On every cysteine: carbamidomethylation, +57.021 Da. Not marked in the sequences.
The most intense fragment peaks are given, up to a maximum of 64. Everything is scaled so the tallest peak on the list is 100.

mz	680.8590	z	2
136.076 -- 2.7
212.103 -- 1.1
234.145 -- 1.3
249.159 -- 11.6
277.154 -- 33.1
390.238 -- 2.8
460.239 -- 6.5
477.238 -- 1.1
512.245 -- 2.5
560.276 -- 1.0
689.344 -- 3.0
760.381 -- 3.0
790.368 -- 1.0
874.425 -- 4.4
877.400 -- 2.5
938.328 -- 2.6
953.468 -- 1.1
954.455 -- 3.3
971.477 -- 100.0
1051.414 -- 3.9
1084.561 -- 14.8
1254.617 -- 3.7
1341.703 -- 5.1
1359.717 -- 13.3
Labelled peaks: Imm-Y = 136.076 | y2 = 234.145 | a2 = 249.159 | b2 = 277.154 | b3 = 390.238 | y9-H2O^2+ = 477.238 | y9-H2O = 953.468 | y9-NH3 = 954.455 | y9 = 971.477 | y10 = 1084.561
Possible peptides:
* YILKLENSSGSK with a sodium ion in place of a proton (+21.982 Da) (unlocalised) [40%]
* something else [60%]
Measured neutral mass: 1359.703 Da

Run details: Material from Mus musculus was analysed. Short-term expanded CD4+ T cells were lysed in n-dodecyl-β-maltoside buffer. Affinity purification was on Strep-Tactin beads with D-biotin elution, then tryptic digestion. Analysis was on an Orbitrap Fusion Lumos using DDA HCD for the spectral library and SWATH-MS for quantification. Cleaved with trypsin. Acquisition instrument: Orbitrap Fusion Lumos. Peaks come from MaxQuant's processed lists, in which most multiply charged fragments are given as 1+.